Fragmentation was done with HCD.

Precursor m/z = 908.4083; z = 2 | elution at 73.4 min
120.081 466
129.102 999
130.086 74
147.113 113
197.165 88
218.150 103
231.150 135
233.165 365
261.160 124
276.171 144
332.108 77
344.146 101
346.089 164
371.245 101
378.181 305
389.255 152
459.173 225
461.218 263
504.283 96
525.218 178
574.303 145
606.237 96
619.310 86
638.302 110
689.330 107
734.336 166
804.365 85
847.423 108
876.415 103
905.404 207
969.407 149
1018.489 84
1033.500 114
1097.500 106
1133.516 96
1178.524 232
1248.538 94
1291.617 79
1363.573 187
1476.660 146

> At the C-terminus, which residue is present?
Lysine, written K.

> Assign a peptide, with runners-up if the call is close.
KFLDDDITDDIM[+15.9949]C[+57.0215]AK
Reliability: confident, 99%

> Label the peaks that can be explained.
y1 = 147.11, y2 = 218.15, y3 = 378.18, y4 = 525.22, y5 = 638.30, y8 = 969.41, b2 = 276.17, b3 = 389.26, b4 = 504.28, b5 = 619.31, b6 = 734.34, b7 = 847.42, b10 = 1178.52, b11 = 1291.62, y1-H2O = 129.10, y1-NH3 = 130.09, y4-CH4SO = 461.22, y5-CH4SO = 574.30, y6-CH4SO = 689.33, y8-CH4SO = 905.40, y9-CH4SO = 1018.49, y10-CH4SO = 1133.52, y11-CH4SO = 1248.54, y12-CH4SO = 1363.57, y13-CH4SO = 1476.66, b3-H2O = 371.25, p-CH4SO++ = 876.42, internal TDD = 332.11, internal LDD = 344.15, internal DDD = 346.09, internal LDDD = 459.17, imm. F = 120.08

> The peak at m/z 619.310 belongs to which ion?
Identity of m/z 619.310: b5 - the first 5 residues (KFLDD), charge 1+.

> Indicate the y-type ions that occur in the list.
y1, y2, y3, y4, y5 and y8.

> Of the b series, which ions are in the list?
b2, b3, b4, b5, b6, b7, b10 and b11.